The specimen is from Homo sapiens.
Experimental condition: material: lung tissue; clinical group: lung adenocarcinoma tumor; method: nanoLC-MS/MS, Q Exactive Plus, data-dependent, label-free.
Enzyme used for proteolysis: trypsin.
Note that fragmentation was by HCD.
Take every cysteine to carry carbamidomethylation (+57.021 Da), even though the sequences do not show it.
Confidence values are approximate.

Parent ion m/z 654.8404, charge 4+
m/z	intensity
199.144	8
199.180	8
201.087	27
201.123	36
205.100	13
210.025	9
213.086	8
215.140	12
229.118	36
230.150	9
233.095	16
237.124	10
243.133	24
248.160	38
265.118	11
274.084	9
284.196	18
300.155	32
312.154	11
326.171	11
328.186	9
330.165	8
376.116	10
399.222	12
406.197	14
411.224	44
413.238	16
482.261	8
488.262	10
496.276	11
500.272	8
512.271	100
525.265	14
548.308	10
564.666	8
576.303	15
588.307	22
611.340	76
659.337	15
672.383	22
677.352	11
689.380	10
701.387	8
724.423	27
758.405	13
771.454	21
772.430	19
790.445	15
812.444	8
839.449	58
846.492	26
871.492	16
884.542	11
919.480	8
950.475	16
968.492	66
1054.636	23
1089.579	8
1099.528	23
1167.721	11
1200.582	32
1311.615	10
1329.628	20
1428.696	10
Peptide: GILEYLTVAEVVETMEDLVTYTK (99%)
Error: +1.3 ppm | Matched intensity: 74% | Bond coverage: 16 of 22 | Stretches of unproven order: G1-L3, T7-E10, T22-K23
Peak assignments:
- 248.160: y2
- 411.224: y3
- 512.271: y4
- 611.340: y5
- 724.423: y6
- 839.449: y7
- 968.492: y8
- 1099.528: y9
- 1200.582: y10
- 1329.628: y11
- 1428.696: y12
- 284.196: b3
- 413.238: b4
- 576.303: b5
- 689.380: b6
- 1089.579: b10
- 230.150: y2-H2O
- 950.475: y8-H2O
- 1311.615: y11-H2O
- 772.430: b7-H2O
- 871.492: b8-H2O
- 548.308: a5
- 199.144: internal VV
- 201.087: internal AE
- 201.123: internal TV
- 205.100: internal TM-CO
- 215.140: internal LT
- 229.118: internal EV
- 233.095: internal TM
- 237.124: internal TY-CO
- 243.133: internal LE
- 265.118: internal TY
- 300.155: internal VAE
- 312.154: internal VET-H2O
- 328.186: internal EVV
- 330.165: internal VET
- 376.116: internal MED
- 399.222: internal VAEV
- 406.197: internal LEY